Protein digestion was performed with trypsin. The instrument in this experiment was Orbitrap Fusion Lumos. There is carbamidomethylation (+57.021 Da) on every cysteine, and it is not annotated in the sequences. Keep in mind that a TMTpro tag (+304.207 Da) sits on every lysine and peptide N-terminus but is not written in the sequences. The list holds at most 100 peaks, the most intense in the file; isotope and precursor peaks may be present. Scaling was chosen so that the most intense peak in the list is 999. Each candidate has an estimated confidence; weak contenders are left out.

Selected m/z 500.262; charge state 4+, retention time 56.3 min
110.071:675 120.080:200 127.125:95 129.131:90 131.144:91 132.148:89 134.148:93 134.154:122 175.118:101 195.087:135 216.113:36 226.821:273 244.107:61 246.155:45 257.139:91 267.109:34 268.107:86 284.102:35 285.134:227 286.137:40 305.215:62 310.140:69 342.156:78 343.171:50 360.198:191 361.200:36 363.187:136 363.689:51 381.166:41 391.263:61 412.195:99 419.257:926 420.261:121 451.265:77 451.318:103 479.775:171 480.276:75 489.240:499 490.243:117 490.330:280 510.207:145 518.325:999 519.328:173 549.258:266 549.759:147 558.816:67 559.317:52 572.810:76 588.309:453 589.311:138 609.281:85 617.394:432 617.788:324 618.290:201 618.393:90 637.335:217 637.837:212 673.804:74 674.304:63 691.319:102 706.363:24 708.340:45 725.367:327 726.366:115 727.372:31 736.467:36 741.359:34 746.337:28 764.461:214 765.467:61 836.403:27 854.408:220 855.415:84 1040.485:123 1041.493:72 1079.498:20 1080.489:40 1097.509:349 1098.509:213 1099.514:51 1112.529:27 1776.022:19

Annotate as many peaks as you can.
- y1+, 175.12
- y2+, 246.16
- y3+, 360.20
- y4+, 489.24
- y5+, 588.31
- y6+, 725.37
- y6++, 363.19
- y7+, 854.41
- y8+, 1040.49
- y9+, 1097.51
- y9++, 549.26
- y10++, 617.79
- y10+++, 412.20
- y11++, 691.32
- b1+, 419.26
- b2+, 518.33
- b3+, 617.39
- b4+, 764.46
- b5++, 451.27
- b6++, 479.78
- b7++, 572.81
- b8++, 637.34
- y3-NH3+, 343.17
- y6-NH3+, 708.34
- y7-H2O+, 836.40
- y9-H2O+, 1079.50
- y9-NH3+, 1080.49
- a1+, 391.26
- a2+, 490.33
- a4+, 736.47
- int. HG, 195.09
- int. GW-CO, 216.11
- int. GW, 244.11
- int. FH-CO, 257.14
- int. EH, 267.11
- int. FH, 285.13
- int. FHG, 342.16
- int. HGW, 381.17
- int. HGWE, 510.21
- imm H, 110.07
- imm F, 120.08
- tag ion, 305.22
- reporter ion, 127.13
- reporter ion, 129.13
- reporter ion, 131.14
- reporter ion, 132.15
- reporter ion, 134.15
- reporter ion, 134.15
- int. FH iso1, 286.14
- y3+ iso1, 361.20
- y6++ iso1, 363.69
- b1+ iso1, 420.26
- b6++ iso1, 480.28
- y4+ iso1, 490.24
- b2+ iso1, 519.33
- y9++ iso1, 549.76
- y5+ iso1, 589.31
- y10++ iso1, 618.29
- b3+ iso1, 618.39
- b8++ iso1, 637.84
- y6+ iso1, 726.37
- y6+ iso2, 727.37
- b4+ iso1, 765.47
- y7+ iso1, 855.42
- y8+ iso1, 1041.49
- y9+ iso1, 1098.51
- y9+ iso2, 1099.51

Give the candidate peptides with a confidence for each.
NVVFHGWEHVENAR
Posterior probability: 0.99

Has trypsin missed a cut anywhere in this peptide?
None were missed.

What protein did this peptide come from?
Lipid A biosynthesis lauroyl acyltransferase (msbB, Q6MMX3), residues 94 to 107.